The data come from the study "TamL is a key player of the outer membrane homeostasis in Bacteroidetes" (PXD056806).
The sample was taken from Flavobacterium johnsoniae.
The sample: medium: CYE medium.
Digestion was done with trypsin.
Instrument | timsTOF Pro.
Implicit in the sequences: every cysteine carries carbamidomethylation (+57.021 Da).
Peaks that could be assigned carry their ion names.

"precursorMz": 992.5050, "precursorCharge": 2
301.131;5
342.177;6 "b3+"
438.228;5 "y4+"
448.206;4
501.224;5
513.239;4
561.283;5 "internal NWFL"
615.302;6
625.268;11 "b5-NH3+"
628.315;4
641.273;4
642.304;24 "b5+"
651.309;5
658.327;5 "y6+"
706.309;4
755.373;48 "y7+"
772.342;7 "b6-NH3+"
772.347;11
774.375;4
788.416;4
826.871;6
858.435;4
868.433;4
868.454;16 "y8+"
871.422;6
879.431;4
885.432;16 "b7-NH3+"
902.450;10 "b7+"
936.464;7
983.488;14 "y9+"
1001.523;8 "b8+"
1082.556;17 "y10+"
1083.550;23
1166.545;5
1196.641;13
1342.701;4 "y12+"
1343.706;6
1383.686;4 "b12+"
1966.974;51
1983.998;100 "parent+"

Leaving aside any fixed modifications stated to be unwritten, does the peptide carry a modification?
No, nothing to report.

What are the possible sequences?
INNNWFLVDLPGYGYAK
Posterior probability: 99%

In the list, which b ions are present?
b3, b5, b7, b8 and b12.

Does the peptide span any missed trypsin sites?
Missed sites: 0.

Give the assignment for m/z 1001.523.
m/z 1001.523: b8+, the first 8 residues (INNNWFLV), charge 1+.

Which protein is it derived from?
Probable GTP-binding protein EngB (engB, A5FIZ1), residues 67 to 83.